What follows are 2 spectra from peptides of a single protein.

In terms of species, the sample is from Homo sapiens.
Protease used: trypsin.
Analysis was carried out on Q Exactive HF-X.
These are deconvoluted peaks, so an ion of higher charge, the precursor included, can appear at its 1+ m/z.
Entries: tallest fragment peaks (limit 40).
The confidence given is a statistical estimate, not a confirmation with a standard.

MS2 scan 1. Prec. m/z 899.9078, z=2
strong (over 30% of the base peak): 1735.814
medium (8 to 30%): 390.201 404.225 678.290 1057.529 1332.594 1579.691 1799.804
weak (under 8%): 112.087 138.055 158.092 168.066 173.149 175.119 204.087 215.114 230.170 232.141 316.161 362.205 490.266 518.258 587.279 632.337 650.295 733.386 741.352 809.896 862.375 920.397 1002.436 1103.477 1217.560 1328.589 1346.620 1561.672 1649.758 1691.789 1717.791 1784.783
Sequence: (tmt)-C(cam)QC(cam)PSGM(ox)TLDATGR
Confidence in the match: very strong
Ion assignments: y1 = 175.119 | y2 = 232.141 | y4 = 404.225 | y6 = 632.337 | y7 = 733.386 | b1 = 390.201 | b2 = 518.258 | b3 = 678.290 | b5 = 862.375 | y1-NH3 = 158.092 | y2-NH3 = 215.114 | y3-NH3 = 316.161 | y11-CH4SO = 1057.529 | y12-CH4SO = 1217.560 | b7-CH4SO = 1002.436 | b8-CH4SO = 1103.477 | a1 = 362.205 | a2 = 490.266 | a3 = 650.295 | imm. R-NH3 = 112.087 | intact tag = 230.170

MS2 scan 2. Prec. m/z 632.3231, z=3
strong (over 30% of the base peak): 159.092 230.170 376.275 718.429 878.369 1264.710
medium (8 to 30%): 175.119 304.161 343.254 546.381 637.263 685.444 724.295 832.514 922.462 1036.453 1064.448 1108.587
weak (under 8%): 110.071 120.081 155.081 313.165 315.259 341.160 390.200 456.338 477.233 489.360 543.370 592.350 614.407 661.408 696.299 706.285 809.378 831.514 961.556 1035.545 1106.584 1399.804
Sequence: (tmt)-C(cam)SC(cam)SPGWIGDGIK(tmt)
Confidence in the match: very strong
Ion assignments: y1 = 376.275 | y2 = 489.360 | y3 = 546.381 | y4 = 661.408 | y5 = 718.429 | y6 = 831.514 | b1 = 390.200 | b2 = 477.233 | b3 = 637.263 | b4 = 724.295 | b6 = 878.369 | b7 = 1064.448 | b4-H2O = 706.285 | a4 = 696.299 | a7 = 1036.453 | int PG = 155.081 | int PGW = 341.160 | imm. W = 159.092 | intact tag = 230.170

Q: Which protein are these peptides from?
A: Fibrillin-1 (FBN1, P35555).